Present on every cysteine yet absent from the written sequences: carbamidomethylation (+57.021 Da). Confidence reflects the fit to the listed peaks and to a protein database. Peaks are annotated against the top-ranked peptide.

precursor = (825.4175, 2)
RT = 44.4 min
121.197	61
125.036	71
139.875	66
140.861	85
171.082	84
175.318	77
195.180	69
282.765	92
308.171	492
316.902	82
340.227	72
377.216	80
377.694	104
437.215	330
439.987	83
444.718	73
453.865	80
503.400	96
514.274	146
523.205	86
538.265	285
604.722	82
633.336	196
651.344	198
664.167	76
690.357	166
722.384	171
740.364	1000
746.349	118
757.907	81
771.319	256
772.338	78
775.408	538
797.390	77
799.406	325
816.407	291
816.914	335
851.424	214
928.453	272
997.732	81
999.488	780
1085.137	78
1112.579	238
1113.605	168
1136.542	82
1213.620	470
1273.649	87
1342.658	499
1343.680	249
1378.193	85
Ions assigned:
- y3, 377.216
- y4, 514.274
- y6, 799.406
- y7, 928.453
- y8, 999.488
- y9, 1112.579
- y10, 1213.620
- y11, 1342.658
- y12²⁺, 740.364
- b3, 308.171
- b4, 437.215
- b5, 538.265
- b6, 651.344
- b7, 722.384
- b8, 851.424
- b6-H2O, 633.336
- parent-H2O²⁺, 816.407
- parent-NH3²⁺, 816.914
Peptide call: AVHETIAEGK[+100.0160]HTTR, almost certain
Chemical formula: C69H112N22O25
Mass error: +2.2 ppm
Share of listed intensity explained: 64%
Backbone bonds with an ion: 9 of 13
Protein: Isocitrate dehydrogenase [NAD] subunit 1, mitochondrial (IDH1, P28834)
Position in protein: 325-338
Taxon: Saccharomyces cerevisiae
Order taken from the database: A1-V2, G9-K10, T12-R14

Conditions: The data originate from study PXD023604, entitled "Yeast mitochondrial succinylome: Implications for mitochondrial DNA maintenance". Sample origin: Saccharomyces cerevisiae. Sample conditions: material: mitochondria (mitoplasts); genotype: wild type; extract: anti-succinyllysine enrichment. The digestion used trypsin. Spectra were acquired by HCD fragmentation; the instrument was LTQ Orbitrap Elite.